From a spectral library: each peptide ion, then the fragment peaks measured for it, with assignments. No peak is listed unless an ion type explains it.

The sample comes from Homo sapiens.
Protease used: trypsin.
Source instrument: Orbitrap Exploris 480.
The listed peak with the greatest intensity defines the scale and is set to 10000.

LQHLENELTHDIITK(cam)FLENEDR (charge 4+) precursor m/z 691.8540
110.072 / 9858 immonium H, 120.081 / 3263 immonium F, 175.119 / 3732 y1, 225.123 / 1852 b2-NH3, 242.151 / 2460 b2, 251.150 / 2326 internal HL, 253.092 / 1145 internal HD, 290.146 / 2040 y2,
379.209 / 3155 b3, 533.231 / 4232 y4, 554.275 / 1204 y8^2, 562.951 / 3344 y13^3, 604.799 / 2107 y9^2, 644.270 / 1227 y5-H2O, 662.277 / 8400 y5, 665.823 / 3874 b11^2,
687.343 / 1133 precursor-H2O^4, 717.883 / 2083 y11^2, 722.366 / 2107 b12^2, 758.372 / 1517 y18^3, 775.353 / 8273 y6, 778.908 / 1501 b13^2, 796.066 / 3101 y19^3, 820.423 / 1624 b14-H2O^2,
843.926 / 4311 y13^2, 864.422 / 2556 b7, 894.450 / 2900 y14^2, 922.425 / 10000 y7, 977.505 / 1059 b8, 1072.534 / 1733 y17^2, 1107.543 / 2451 y8, 1137.056 / 2743 y18^2,
1193.594 / 1436 y19^2, 1208.591 / 4664 y9, 1321.672 / 2386 y10, 1434.757 / 1344 y11, 1549.785 / 1168 y12
Conf.: high

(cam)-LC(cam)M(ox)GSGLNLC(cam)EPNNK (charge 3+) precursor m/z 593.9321
133.044 / 1953 immonium C(cam), 143.117 / 4758 a1, 212.105 / 1361 internal PN, 326.145 / 1055 internal PNN, 375.197 / 1044 y3, 455.225 / 1964 y4-NH3, 472.252 / 10000 y4, 478.182 / 1774 b3,
535.202 / 1278 b4, 583.284 / 2922 y5-H2O, 601.294 / 2430 y5, 604.225 / 1076 b5-H2O, 622.233 / 1459 b5, 661.242 / 4648 b6-H2O, 679.254 / 4741 b6, 744.299 / 989 y6-NH3,
761.325 / 7153 y6, 764.343 / 1230 a7, 792.338 / 1665 b7, 874.409 / 2289 y7, 906.383 / 3081 b8, 988.452 / 1230 y8
Conf.: high